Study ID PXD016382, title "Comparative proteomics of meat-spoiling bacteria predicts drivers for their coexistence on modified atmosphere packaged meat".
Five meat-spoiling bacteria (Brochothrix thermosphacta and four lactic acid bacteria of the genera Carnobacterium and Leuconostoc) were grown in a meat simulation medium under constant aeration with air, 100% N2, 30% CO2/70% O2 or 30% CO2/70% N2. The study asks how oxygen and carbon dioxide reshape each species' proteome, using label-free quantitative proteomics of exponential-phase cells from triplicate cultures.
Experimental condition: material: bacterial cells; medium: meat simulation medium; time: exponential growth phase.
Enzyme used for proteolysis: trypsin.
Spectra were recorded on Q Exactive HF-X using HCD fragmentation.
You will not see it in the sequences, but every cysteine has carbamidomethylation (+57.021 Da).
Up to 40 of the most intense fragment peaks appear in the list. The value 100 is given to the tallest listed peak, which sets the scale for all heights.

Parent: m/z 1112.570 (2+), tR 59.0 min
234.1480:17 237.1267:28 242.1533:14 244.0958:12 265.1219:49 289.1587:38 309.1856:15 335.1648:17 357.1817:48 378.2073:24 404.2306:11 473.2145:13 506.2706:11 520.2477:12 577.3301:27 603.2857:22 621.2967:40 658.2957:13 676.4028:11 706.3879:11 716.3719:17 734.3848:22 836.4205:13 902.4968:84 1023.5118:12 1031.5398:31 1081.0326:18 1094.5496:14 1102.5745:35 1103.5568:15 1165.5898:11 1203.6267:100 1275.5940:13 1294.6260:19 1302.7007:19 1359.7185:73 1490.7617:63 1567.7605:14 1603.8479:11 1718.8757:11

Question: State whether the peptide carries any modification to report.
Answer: The answer is no.

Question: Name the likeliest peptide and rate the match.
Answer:
1) TYLQDIMGVTAEPEVTEISK (0.99)

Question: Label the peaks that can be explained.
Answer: y2 (234.1480), a2 (237.1267), internal LQ (242.1533), internal QD (244.0958), b2 (265.1219), internal LQD (357.1817), b3 (378.2073), b4 (506.2706), internal YLQD (520.2477), y5 (577.3301), b5-H2O (603.2857), b5 (621.2967), y6 (676.4028), a6 (706.3879), b6-H2O (716.3719), b6 (734.3848), y8 (902.4968), y9 (1031.5398), y10 (1102.5745), precursor-H2O++ (1103.5568), y11 (1203.6267), y12 (1302.7007), y13 (1359.7185), y14 (1490.7617), y15 (1603.8479), y16 (1718.8757)
Probably mixed in: M[Oxidation]PDLNASSVEAAMLM[Oxidation]VEGTAR (2+), giving y4 (404.2306), b4 (473.2145), b6 (658.2957), y9 (1023.5118), y10 (1094.5496), y11 (1165.5898), y12 (1294.6260), y15 (1567.7605)